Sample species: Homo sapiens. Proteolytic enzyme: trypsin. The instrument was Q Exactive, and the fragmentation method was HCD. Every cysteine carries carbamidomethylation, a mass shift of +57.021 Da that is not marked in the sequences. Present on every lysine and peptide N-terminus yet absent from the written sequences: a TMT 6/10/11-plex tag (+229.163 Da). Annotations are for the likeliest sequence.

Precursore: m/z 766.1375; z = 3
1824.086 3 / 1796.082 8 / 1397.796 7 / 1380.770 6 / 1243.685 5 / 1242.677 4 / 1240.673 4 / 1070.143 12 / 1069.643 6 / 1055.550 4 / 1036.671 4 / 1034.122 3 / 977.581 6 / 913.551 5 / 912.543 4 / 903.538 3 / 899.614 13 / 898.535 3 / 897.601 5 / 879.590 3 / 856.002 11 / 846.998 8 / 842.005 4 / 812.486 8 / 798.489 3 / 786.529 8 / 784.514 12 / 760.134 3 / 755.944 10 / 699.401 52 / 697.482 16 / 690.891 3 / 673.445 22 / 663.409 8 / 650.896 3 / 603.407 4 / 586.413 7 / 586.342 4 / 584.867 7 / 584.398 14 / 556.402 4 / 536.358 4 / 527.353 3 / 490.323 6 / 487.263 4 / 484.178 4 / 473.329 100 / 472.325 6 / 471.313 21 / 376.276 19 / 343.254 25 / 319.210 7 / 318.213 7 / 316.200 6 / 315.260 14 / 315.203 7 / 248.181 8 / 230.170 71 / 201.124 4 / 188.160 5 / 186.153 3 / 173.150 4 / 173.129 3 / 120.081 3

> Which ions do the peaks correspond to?
376.276: y1 +K; 473.329: y2 +P; 586.413: y3 +L; 673.445: y4 +S; 786.529: y5 +I; 899.614: y6 +L; 913.551: y14^2+; 977.581: y15^2+ +Q; 343.254: b1 +L; 471.313: b2 +Q; 584.398: b3 +I; 697.482: b4 +L; 784.514: b5 +S; 897.601: b6 +L; 527.353: b7^2+ +R; 584.867: b8^2+ +D; 1397.796: b10 +ND; 699.401: b10^2+; 755.944: b11^2+ +L; 812.486: b12^2+ +I; 856.002: b13^2+ +S; 1824.086: b14 +L; 912.543: b14^2+; 879.590: b6-H2O; 1036.671: b7-NH3; 1380.770: b10-NH3; 690.891: b10-NH3^2+; 846.998: b13-H2O^2+; 903.538: b14-H2O^2+; 315.260: a1; 556.402: a3; 1796.082: a14; 760.134: prec-H2O^3+; 173.129: int(LS-CO); 201.124: int(LS); 230.170: cleaved tag

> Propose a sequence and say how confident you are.
1. LQILSLRDNDLISLPK [99%]

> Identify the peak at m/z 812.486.
m/z 812.486 is labelled b12^2+, which refers to the first 12 residues (LQILSLRDNDLI), charge 2+.

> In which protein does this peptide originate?
Ras suppressor protein 1 (RSU1, Q15404), residues 159 to 174.

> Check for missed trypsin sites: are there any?
Missed cleavage count: 1; located after R7.